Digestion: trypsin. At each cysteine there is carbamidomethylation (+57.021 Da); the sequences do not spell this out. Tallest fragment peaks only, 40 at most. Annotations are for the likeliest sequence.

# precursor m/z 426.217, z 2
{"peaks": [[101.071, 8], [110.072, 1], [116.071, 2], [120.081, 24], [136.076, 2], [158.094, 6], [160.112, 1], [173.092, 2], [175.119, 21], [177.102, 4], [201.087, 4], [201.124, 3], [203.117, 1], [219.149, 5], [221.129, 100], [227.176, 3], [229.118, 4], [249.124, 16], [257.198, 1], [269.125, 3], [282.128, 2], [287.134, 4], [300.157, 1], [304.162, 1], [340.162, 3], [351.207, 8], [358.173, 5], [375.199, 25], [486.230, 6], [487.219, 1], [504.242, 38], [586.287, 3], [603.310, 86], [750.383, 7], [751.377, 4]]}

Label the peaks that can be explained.
175.12 → y1
304.16 → y2
375.20 → y3
504.24 → y4
603.31 → y5
750.38 → y6
249.12 → b2
158.09 → y1-NH3
287.13 → y2-NH3
358.17 → y3-NH3
486.23 → y4-H2O
487.22 → y4-NH3
586.29 → y5-NH3
221.13 → a2
173.09 → internal EA-CO
201.09 → internal EA
201.12 → internal VE-CO
229.12 → internal VE
300.16 → internal VEA
120.08 → imm. F

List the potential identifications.
TFVEAER
Probability: 0.99

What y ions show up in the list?
y1, y2, y3, y4, y5 and y6.

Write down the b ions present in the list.
b2.

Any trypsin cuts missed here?
No.